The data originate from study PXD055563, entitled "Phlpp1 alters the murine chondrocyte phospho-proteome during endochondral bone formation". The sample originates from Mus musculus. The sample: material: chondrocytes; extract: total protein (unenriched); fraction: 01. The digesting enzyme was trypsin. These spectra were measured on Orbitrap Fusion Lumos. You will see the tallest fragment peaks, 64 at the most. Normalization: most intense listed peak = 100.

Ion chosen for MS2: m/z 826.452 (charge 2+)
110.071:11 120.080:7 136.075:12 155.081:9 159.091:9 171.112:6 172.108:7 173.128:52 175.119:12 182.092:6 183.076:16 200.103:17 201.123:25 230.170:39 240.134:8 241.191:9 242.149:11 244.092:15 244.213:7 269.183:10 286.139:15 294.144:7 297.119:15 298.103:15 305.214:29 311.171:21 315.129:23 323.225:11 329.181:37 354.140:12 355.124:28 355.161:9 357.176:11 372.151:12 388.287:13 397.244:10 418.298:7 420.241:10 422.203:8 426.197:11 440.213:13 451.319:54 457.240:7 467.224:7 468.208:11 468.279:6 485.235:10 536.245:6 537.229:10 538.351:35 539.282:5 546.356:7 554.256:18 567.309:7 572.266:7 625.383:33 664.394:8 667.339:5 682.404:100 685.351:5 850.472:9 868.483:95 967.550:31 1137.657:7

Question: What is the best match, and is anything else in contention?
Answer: SIQADGLVWGSSK(tmtpro) - 0.99

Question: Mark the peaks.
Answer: y1 at 451.319 | y2 at 538.351 | y3 at 625.383 | y4 at 682.404 | y5 at 868.483 | y6 at 967.550 | y8 at 1137.657 | b2 at 201.123 | b3 at 329.181 | b6 at 572.266 | b7 at 685.351 | y4-H2O at 664.394 | y5-H2O at 850.472 | b3-H2O at 311.171 | b6-H2O at 554.256 | b7-H2O at 667.339 | a2 at 173.128 | int(GL) at 171.112 | int(QA-CO) at 172.108 | int(QA) at 200.103 | int(IQ) at 242.149 | int(ADG) at 244.092 | int(DGL) at 286.139 | int(QAD) at 315.129 | int(ADGL) at 357.176 | int(QADG) at 372.151 | immonium W at 159.091 | whole tag at 305.214

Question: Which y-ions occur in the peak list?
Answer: y1, y2, y3, y4, y5, y6 and y8.

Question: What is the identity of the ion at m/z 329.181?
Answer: The peak at m/z 329.181 belongs to b3, i.e. the first 3 residues (SIQ), charge 1+.

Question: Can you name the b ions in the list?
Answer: b2, b3, b6 and b7.